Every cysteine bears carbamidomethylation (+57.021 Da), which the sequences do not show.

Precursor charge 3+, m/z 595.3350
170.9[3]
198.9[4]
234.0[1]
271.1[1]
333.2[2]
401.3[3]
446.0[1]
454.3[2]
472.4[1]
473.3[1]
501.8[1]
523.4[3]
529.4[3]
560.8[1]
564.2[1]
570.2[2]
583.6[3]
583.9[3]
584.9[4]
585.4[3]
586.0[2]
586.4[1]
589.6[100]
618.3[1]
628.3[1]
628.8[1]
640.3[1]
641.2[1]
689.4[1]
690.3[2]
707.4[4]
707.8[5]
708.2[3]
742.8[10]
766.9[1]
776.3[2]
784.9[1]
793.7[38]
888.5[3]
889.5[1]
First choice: VVTATGEPIDGKGPIDSK
Estimated confidence: firm
Molecular formula: C77H130N20O28
Monoisotopic mass: 1782.9363 Da
Precursor error: +26.2 ppm
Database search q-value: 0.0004
Neutral mass: 1782.983 Da
Peak annotations:
m/z 589.6: prec-H2O+++
m/z 793.7: y16++
m/z 742.8: y15++
m/z 707.8: y14++
m/z 198.9: b2
m/z 584.9: b12++
m/z 401.3: y8++

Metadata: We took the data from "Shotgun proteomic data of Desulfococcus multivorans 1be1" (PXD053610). This one is from Desulfococcus multivorans DSM 2059. Sample details: strain: 1be1 (DSM 2059); material: cells; extract: whole-cell lysate, tryptic digest (soluble proteins, shotgun). Proteolytic enzyme: trypsin. The experiment used Bruker Daltonics amaZon series as its mass spectrometer. MS2 resolution: low (0.5 m/z tolerance).